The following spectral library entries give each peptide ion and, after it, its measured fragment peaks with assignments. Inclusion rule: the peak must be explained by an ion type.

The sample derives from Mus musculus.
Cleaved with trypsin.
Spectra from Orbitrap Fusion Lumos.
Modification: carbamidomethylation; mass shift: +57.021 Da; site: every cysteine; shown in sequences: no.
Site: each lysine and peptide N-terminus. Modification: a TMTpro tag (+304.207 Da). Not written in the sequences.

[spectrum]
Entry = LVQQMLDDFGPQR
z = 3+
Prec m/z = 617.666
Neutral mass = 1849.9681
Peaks
(418.300, 100) b1
(517.369, 97) b2
(645.427, 76) b3
(101.071, 64) immonium Q
(604.323, 62) y5
(120.081, 54) immonium F
(834.376, 41) y7
(773.488, 40) b4
(719.347, 37) y6
(947.460, 35) y8
(104.053, 27) immonium M
(457.253, 27) y4
(305.216, 22) tag ion
(175.119, 21) y1
(383.204, 17) y3-NH3
(390.305, 16) a1
(1078.498, 14) y9
(440.224, 11) y4-NH3
(400.229, 9) y3
(226.119, 8) int PQ
(904.524, 6) b5
(344.146, 5) int LDD
(587.294, 5) y5-NH3
(228.135, 4) int VQ
(286.153, 4) y2-NH3
(257.124, 4) int QQ
(1189.528, 4) y10-NH3
(229.120, 3) int LD
Assignment confidence: 99%

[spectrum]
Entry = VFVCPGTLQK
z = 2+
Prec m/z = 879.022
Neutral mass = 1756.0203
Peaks
(404.285, 100) b1
(376.290, 43) a1
(305.215, 41) tag ion
(551.353, 30) b2
(451.324, 28) y1
(650.422, 20) b3
(948.588, 17) y6 isotope
(947.589, 15) y6
(579.383, 14) y2
(810.458, 13) b4
(692.468, 8) y3
(120.082, 7) immonium F
(1107.613, 6) y7
(782.459, 5) a4
(315.116, 4) int CPG
(523.357, 4) a2
(622.431, 4) a3
Assignment confidence: 99%

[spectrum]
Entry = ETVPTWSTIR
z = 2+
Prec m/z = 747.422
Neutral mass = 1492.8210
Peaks
(159.092, 100) immonium W
(175.120, 77) y1
(634.377, 53) b3
(860.463, 41) y7
(535.308, 32) b2
(1060.580, 31) y9
(843.434, 29) y7-NH3
(305.215, 28) tag ion
(434.261, 24) b1
(832.490, 23) b5
(606.382, 18) a3
(158.094, 18) y1-NH3
(959.547, 11) y8
(271.177, 10) y2-NH3
(814.459, 8) b5-H2O
(102.056, 8) immonium E
Assignment confidence: 99%

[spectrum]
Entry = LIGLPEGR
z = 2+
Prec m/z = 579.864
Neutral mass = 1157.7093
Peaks
(232.141, 100) y2
(588.407, 65) b3
(441.210, 63) y4-NH3
(175.120, 61) y1
(418.299, 60) b1
(458.237, 45) y4
(741.428, 39) y7
(701.488, 35) b4
(305.215, 29) tag ion
(390.304, 27) a1
(628.344, 24) y6
(158.093, 23) y1-NH3
(531.385, 23) b2
(673.497, 20) a4
(284.126, 12) int PEG
(215.115, 11) y2-NH3
(112.087, 11) immonium R-NH3
(571.326, 9) y5
Assignment confidence: 98%

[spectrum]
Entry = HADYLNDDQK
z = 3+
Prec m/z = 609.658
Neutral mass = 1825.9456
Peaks
(314.674, 100) b3^2
(628.340, 41) b3
(136.076, 36) immonium Y
(451.322, 26) y1
(221.641, 19) b1^2
(442.276, 18) b1
(305.216, 12) tag ion
(791.409, 11) b4
(396.207, 11) b4^2
(562.354, 10) y2-NH3
(579.381, 8) y2
(110.072, 8) immonium H
(763.408, 7) a4
(694.407, 7) y3
(257.159, 6) b2^2
(809.442, 5) y4
(923.479, 4) y5
(414.281, 4) a1
(251.104, 4) int DY-CO
(513.315, 4) b2
(101.071, 3) immonium Q
(230.077, 2) int ND
(906.458, 2) y5-NH3
(281.682, 2) y2-NH3^2
(279.099, 2) int DY
(485.322, 1) a2
Assignment confidence: 99%

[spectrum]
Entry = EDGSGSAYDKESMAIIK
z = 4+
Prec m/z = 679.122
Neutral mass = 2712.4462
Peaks
(451.323, 100) y1
(564.406, 97) y2
(136.076, 53) immonium Y
(908.432, 41) b7
(819.381, 36) b6-H2O
(909.448, 25) b12-NH3^2
(750.358, 25) b5
(837.392, 24) b6
(305.217, 22) tag ion
(908.949, 20) b12-H2O^2
(677.501, 18) y3
(917.954, 16) b12^2
(606.311, 15) b3
(693.342, 14) b4
(549.283, 14) b2
(748.537, 13) y4
(548.339, 13) y9^3
(890.424, 13) b7-H2O
(1018.981, 12) b14^2
(809.926, 11) b10^2
(434.259, 11) b1
(104.054, 10) immonium M
(874.451, 10) b11^2
(983.478, 8) b13^2
(840.449, 7) int YDKE
(1186.528, 7) b9
(809.406, 7) a6
(562.354, 7) int KE
(279.099, 6) int YD
(880.433, 5) a7
(1071.510, 5) b8
(282.708, 5) y2^2
(219.080, 5) int SM
(191.086, 4) int SM-CO
Assignment confidence: 99%